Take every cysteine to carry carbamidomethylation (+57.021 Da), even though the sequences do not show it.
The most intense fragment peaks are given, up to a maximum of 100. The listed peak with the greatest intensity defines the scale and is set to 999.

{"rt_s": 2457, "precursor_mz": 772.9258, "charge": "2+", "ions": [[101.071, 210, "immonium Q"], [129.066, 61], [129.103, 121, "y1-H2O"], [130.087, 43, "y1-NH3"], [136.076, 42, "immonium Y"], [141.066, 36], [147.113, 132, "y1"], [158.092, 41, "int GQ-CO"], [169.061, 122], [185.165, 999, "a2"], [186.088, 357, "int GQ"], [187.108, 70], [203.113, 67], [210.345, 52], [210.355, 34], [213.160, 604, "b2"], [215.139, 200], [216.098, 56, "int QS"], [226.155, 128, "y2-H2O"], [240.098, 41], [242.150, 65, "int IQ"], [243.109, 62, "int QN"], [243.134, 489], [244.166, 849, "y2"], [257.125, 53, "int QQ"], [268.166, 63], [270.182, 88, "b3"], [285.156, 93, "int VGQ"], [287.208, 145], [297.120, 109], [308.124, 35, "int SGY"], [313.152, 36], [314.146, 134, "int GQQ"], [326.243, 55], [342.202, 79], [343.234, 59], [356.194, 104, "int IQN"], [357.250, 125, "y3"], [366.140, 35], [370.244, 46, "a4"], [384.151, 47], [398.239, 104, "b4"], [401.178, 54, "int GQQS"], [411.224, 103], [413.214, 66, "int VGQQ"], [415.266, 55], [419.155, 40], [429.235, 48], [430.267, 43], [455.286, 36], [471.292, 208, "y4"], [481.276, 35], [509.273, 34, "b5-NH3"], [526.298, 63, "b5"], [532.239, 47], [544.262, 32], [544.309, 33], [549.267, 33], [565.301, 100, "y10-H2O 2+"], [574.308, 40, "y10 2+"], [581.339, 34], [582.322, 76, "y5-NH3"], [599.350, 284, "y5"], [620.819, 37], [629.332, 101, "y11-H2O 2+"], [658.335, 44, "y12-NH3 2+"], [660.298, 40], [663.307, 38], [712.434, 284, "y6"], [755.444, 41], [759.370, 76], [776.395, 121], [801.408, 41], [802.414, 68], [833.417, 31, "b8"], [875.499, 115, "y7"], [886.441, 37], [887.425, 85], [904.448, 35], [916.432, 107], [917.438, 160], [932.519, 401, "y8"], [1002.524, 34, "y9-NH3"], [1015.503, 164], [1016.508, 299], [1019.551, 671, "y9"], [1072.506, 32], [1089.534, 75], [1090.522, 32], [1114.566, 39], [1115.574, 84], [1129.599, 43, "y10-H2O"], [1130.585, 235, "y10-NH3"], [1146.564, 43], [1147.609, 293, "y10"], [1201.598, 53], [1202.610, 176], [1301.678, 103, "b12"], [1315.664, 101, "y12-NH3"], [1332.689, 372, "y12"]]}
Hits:
1. LVGQQSGYIQNLPK | 99%
Modified residues: none; Calculated monoisotopic mass: 1543.8358 Da; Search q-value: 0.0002; Neutral mass: 1543.837 Da; Order not fixed by the main ion series: L1-V2
Looks chimeric with: LEVSVVDEQNSPVK, 2+, precursor 771.90. Ions: b2 = 243.134 | b3 = 342.202 | y3 = 343.234 | b4 = 429.235 | y4 = 430.267 | y5 = 544.309 | y7 = 801.408 | y8 = 916.432 | y9 = 1015.503 | y10 = 1114.566 | y11 = 1201.598

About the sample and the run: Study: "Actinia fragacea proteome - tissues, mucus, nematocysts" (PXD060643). The origin of the sample is Actinia fragacea. Conditions of this sample: extract: SDT buffer protein extract, trypsin digest. Digestion of the proteins employed trypsin. The peptide ions were fragmented by HCD; the mass spectrometer was Q Exactive HF.